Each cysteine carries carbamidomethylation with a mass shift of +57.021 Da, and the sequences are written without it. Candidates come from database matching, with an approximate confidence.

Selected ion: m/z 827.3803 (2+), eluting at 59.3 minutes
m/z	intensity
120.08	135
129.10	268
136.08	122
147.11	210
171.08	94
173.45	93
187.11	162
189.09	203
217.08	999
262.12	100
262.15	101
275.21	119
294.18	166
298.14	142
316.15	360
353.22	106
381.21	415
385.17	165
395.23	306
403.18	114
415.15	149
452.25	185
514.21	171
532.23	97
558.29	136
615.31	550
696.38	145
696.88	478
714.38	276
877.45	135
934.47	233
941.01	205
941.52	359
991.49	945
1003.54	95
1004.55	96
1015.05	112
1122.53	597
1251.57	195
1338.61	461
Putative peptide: TDVSEMGGYVGYTFK
Chance of being right: 0.99
Modifications: none | Chemical formula: C74H108N16O25S | Precursor error: +4.1 ppm | Intensity explained: 71% | Bond coverage: 13 of 14 | Protein's organism: Sulfurospirillum multivorans
Fragment ions:
120.08: imm F
129.10: y1-H2O
136.08: imm Y
147.11: y1
187.11: int(VS)
189.09: a2
217.08: b2
294.18: y2
298.14: b3-H2O
316.15: b3
385.17: b4-H2O
395.23: y3
403.18: b4
514.21: b5-H2O
532.23: b5
558.29: y4
615.31: y5
714.38: y6
877.45: y7
934.47: y8
991.49: y9
1122.53: y10
1251.57: y11
1338.61: y12

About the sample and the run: The study covers Sulfurospirillum multivorans and Sulfurospirillum cavolei NBRC 109482. Proteomics of Sulfurospirillum multivorans and Sulfurospirillum cavolei to study fermentative hydrogen production. Cells were grown on pyruvate alone (fermentation) or pyruvate with fumarate as electron acceptor (respiration), and their proteomes were compared to identify the hydrogenase and enzymes involved in fermentation. Sample conditions: material: cells; extract: crude extract, short SDS gel cleanup. The proteins underwent trypsin digestion. Tandem mass spectra were obtained on Orbitrap Fusion by means of HCD fragmentation.